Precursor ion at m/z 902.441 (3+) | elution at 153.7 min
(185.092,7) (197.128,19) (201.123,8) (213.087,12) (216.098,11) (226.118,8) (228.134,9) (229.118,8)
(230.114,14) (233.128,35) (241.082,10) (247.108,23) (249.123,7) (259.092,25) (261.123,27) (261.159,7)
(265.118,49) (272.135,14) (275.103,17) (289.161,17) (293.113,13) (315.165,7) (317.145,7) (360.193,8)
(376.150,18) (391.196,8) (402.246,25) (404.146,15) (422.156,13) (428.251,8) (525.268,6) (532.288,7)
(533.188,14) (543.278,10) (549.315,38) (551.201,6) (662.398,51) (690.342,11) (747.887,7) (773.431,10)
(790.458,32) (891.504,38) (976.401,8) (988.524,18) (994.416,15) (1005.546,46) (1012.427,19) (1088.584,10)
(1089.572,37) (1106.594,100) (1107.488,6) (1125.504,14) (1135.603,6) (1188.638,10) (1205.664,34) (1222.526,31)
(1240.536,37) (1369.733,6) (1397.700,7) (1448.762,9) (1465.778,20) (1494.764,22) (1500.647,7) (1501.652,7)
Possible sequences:
1) EYEEFDKAIDPYVTNTQLFLNR - 0.99
Modifications: none
Chemical formula: C123H181N29O40
Calculated monoisotopic mass: 2704.3021 Da
Cleavages seen: 15 of 21
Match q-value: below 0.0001
Marked peaks: [(289.161, "y2"), (402.246, "y3"), (549.315, "y4"), (662.398, "y5"), (790.458, "y6"), (891.504, "y7"), (1005.546, "y8"), (1106.594, "y9"), (1205.664, "y10"), (1465.778, "y12"), (293.113, "b2"), (422.156, "b3"), (551.201, "b4"), (1012.427, "b8"), (1125.504, "b9"), (1240.536, "b10"), (1500.647, "b12"), (272.135, "y2-NH3"), (532.288, "y4-NH3"), (773.431, "y6-NH3"), (988.524, "y8-NH3"), (1088.584, "y9-H2O"), (1089.572, "y9-NH3"), (1188.638, "y10-NH3"), (1448.762, "y12-NH3"), (275.103, "b2-H2O"), (404.146, "b3-H2O"), (533.188, "b4-H2O"), (994.416, "b8-H2O"), (1107.488, "b9-H2O"), (1222.526, "b10-H2O"), (265.118, "a2"), (185.092, "int(DP-CO)"), (201.123, "int(VT)"), (213.087, "int(DP)"), (216.098, "int(TN)"), (228.134, "int(LN)"), (229.118, "int(ID)"), (230.114, "int(TQ)"), (233.128, "int(PY-CO)"), (241.082, "int(EE-H2O)"), (259.092, "int(EE)"), (261.123, "int(PY)"), (261.159, "int(LF)"), (315.165, "int(DKA)"), (317.145, "int(TNT)"), (360.193, "int(PYV)"), (376.150, "int(DPY)"), (391.196, "int(FDK)"), (428.251, "int(DKAI)"), (1501.652, "b12 M+1")]

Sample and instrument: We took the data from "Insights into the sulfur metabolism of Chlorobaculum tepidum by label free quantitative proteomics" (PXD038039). Species sampled: Chlorobaculum tepidum TLS. Conditions of this sample: material: whole cell lysate; time: 20 hours post incubation. Digestion: trypsin. Method used for fragmentation: HCD.